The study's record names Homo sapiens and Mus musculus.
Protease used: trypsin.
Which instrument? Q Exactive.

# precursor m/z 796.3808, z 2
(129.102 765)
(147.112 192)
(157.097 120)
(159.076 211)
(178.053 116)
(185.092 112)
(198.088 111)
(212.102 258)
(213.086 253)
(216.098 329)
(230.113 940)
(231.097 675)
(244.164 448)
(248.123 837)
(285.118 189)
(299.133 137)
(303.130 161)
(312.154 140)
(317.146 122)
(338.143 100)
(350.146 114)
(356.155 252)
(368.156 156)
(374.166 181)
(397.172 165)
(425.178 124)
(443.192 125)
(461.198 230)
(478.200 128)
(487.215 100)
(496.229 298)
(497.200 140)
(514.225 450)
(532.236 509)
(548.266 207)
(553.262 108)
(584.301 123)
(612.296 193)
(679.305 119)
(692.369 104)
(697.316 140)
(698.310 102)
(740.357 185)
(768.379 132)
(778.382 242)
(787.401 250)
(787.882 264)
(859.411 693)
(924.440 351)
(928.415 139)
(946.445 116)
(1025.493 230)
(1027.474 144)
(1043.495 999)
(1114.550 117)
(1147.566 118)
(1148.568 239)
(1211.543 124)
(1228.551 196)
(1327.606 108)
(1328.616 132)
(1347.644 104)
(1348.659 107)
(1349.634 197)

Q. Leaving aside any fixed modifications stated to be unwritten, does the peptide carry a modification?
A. No, there is none to report.

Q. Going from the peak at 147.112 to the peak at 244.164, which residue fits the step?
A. The gap equals 97.052 and corresponds to proline (P), which has a residue mass of 97.053.

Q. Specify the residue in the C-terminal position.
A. Lysine [K].

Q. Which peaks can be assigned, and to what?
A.
129.102,y1-18
244.164,y2
216.098,b3
496.229,b10-17^2
787.882,prec-17^2
159.076,b2
147.112,y1
285.118,b4-18
303.130,b4
584.301,y5
198.088,b3-18
487.215,b6

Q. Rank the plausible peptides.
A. TGGSSPETKYDQPPK (confidence 98%)

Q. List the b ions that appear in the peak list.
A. b2, b3, b4 and b6.

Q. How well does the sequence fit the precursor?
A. m/z (calc) = 796.3836; error = -3.5 ppm.

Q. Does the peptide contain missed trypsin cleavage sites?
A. The missed-cleavage count is 1, with no cut after K9.